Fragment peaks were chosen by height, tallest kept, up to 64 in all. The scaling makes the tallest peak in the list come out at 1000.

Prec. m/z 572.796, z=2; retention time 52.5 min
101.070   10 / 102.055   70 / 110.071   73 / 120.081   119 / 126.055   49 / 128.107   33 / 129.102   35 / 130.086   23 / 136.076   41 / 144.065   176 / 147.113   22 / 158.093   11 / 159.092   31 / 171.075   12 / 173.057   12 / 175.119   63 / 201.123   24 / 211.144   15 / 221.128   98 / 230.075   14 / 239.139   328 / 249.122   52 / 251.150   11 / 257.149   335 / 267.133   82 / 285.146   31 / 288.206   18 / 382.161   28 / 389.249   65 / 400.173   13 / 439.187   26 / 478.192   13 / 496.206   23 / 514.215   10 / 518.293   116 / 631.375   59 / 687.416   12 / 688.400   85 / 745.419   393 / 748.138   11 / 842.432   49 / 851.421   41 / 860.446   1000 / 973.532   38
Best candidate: [Acetyl]-EIDGGLETLR - near certain
PTMs: acetylation on the N-terminus
Elemental formula: C48H81N13O19
Calculated monoisotopic mass: 1143.5772 Da
Explained intensity: 72%
Bonds covered: 9 of 9
Species: Homo sapiens
Order taken from the database: none
Ion assignments:
102.06 immonium E
144.07 a1+
158.09 y1-NH3+
173.06 int DG
175.12 y1+
230.08 int DGG
257.15 a2+
267.13 b2-H2O+
285.15 b2+
288.21 y2+
382.16 b3-H2O+
389.25 y3+
400.17 b3+
439.19 b4-H2O+
496.21 b5-H2O+
514.22 b5+
518.29 y4+
631.38 y5+
688.40 y6+
745.42 y7+
842.43 y8-H2O+
860.45 y8+
973.53 y9+

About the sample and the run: This one is from Homo sapiens. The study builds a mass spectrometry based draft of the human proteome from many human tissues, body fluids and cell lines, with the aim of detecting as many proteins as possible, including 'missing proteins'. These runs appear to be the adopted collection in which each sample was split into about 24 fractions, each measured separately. Enzyme used for proteolysis: trypsin. Ions fragmented via HCD.